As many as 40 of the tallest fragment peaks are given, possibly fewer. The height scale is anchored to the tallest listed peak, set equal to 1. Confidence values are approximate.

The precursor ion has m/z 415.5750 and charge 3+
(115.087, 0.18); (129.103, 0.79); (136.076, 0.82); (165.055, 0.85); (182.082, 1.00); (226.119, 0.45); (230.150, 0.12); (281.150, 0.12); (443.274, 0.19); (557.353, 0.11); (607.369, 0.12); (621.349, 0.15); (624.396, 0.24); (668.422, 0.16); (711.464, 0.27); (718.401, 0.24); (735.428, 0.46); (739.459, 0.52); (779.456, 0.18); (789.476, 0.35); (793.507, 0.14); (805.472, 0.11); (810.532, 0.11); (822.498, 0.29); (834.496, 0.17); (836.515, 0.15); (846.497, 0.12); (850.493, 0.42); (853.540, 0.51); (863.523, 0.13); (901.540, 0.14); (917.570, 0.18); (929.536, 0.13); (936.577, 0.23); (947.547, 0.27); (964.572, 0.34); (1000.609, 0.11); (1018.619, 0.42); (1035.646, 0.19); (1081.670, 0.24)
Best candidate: TKGRPKAPQVY - 99%
Chemical formula: C56H93N17O15 | Theoretical neutral mass: 1243.7037 Da | Error: -0.4 ppm | Intensity explained: 36% | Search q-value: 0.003 | Observed mass: 1243.703 Da
Peak identities: 182.082 [y1], 281.150 [y2], 230.150 [b2], 443.274 [b4], 668.422 [b6], 739.459 [b7], 836.515 [b8], 964.572 [b9], 947.547 [b9-NH3], 711.464 [a7], 936.577 [a9], 136.076 [Imm-Y]

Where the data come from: Source organism: Caenorhabditis elegans. The sample: strain: syp-4::ha(ie29); gfp::cosa-1(meIs8); genotype: HA-tagged SYP-4, GFP-tagged COSA-1; material: meiotic nuclei from germline; time: young adult (48 hours after L1); medium: peptone-enriched nematode growth medium with E. coli OP50; treatment: bait: anti-HA antibody (SYP-4::HA); extract: anti-HA immunoprecipitation, in-gel digestion. The proteins had been digested by chymotrypsin.